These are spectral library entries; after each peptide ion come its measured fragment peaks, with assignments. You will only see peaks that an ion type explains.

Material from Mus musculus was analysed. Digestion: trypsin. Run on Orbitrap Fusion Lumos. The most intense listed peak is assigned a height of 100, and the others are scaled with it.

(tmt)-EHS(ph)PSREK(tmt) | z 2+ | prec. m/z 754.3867
230.170 4 "cleaved tag"
331.218 1 "a1"
359.213 3 "b1"
376.276 1 "y1"
423.255 1 "y5 2+"
496.271 2 "b2"
526.295 4 "y7-H3PO4 2+"
565.293 6 "b3-H3PO4"
705.398 100 "precursor-H3PO4 2+"
745.383 2 "precursor-H2O 2+"
845.504 7 "y5"
914.524 1 "y6-H3PO4"
1051.584 2 "y7-H3PO4"
P(correct): 99%